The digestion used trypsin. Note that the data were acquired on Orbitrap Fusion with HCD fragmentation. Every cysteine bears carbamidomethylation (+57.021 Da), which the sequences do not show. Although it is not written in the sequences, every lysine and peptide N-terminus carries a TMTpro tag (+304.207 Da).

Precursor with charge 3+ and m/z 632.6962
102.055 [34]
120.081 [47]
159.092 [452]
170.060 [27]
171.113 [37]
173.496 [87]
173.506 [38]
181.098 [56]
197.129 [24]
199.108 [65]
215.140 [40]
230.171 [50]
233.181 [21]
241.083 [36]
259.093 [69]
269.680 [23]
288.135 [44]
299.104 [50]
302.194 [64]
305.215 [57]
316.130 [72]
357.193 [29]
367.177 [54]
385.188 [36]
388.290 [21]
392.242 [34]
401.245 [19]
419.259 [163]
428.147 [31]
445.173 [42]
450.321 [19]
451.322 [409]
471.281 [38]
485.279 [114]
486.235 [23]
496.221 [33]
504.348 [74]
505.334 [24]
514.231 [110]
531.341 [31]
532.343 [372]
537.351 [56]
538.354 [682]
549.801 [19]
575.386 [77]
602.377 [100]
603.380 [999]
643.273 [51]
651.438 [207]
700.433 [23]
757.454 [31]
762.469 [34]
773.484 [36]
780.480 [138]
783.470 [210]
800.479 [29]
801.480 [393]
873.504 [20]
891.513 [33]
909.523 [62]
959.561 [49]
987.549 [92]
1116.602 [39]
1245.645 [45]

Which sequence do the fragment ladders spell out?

Since the precursor at m/z 632.6962 has charge 3+, its neutral mass is 1895.067 Da.

Reading the y ions from the C-terminus, with water plus a proton (19.018) as the start:
y1 451.322: +432.304 = K(+304.21)
y2 538.354: +87.032 = S
y3 651.438: +113.084 = L/I
y4 780.480: +129.042 = E
y5 909.523: +129.043 = E
Last y ion to whole peptide (MH+): 986.55 = an open gap

For the b series, read from the N-terminus and start from a proton (1.007):
b1 419.259: +418.252 = N with the terminal +304.21
b2 532.343: +113.084 = L/I
b3 603.380: +71.037 = A
b4 700.433: +97.053 = P
b5 801.480: +101.047 = T
b7 1116.602: +315.122 = a gap, perhaps E + W
b8 1245.645: +129.043 = E
From the last b ion to the whole peptide (MH+, less water): 632.42 = an open gap

b 801.480 plus y 909.523 differs from the neutral mass plus two protons by 186.08 = W

Result: NLAPTWEELSK, 1895.065 Da (calculated). These steps cannot tell L from I.

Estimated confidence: near certain
Peaks accounted for: 102.055 (E immonium), 159.092 (W immonium), 171.113 (int. PT-CO), 181.098 (int. PT-H2O), 199.108 (int. PT), 241.083 (int. EE-H2O), 259.093 (int. EE), 269.680 (y2++), 288.135 (int. TW), 305.215 (intact tag), 316.130 (int. WE), 367.177 (int. PTW-H2O), 385.188 (int. PTW), 419.259 (b1+), 445.173 (int. WEE), 451.322 (y1+), 504.348 (a2+), 514.231 (int. PTWE), 532.343 (b2+), 538.354 (y2+), 575.386 (a3+), 603.380 (b3+), 643.273 (int. PTWEE), 651.438 (y3+), 700.433 (b4+), 762.469 (y4-H2O+), 773.484 (a5+), 780.480 (y4+), 783.470 (b5-H2O+), 801.480 (b5+), 891.513 (y5-H2O+), 909.523 (y5+), 1116.602 (b7+), 1245.645 (b8+)